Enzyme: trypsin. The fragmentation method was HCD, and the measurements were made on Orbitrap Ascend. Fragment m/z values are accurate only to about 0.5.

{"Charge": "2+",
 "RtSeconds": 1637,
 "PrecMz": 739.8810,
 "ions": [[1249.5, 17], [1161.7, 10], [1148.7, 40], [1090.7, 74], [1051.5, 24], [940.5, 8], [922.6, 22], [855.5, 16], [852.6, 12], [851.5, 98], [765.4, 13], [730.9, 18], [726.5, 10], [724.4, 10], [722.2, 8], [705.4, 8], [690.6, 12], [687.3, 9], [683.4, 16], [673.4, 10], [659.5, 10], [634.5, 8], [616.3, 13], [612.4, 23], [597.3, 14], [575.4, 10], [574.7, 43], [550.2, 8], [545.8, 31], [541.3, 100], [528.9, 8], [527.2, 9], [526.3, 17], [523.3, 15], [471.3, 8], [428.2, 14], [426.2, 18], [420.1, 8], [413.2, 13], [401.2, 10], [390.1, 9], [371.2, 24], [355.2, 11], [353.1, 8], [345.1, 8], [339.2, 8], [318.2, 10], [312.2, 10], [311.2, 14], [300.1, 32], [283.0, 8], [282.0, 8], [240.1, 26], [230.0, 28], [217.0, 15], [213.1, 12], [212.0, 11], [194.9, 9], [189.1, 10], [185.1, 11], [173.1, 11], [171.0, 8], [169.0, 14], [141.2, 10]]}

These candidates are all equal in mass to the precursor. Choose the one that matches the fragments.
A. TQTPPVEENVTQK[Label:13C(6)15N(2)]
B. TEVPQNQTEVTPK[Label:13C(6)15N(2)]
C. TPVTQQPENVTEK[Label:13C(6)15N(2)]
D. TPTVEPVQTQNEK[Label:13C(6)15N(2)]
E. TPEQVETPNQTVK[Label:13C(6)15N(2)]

A, peptide TQTPPVEENVTQK[Label:13C(6)15N(2)]. Ion types: b and y; matched: 11 for A, 3 for B, 2 for C, 5 for D and 2 for E.

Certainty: 0.95
What each peak is: 574.7: y10^2, 1148.7: y10, 230.0: b2, 1051.5: y9, 730.9: p-H2O^2, 1249.5: y11, 526.3: y9^2, 855.5: y7, 428.2: b4, 597.3: y5, 213.1: b2-NH3, 212.0: b2-H2O, 726.5: y6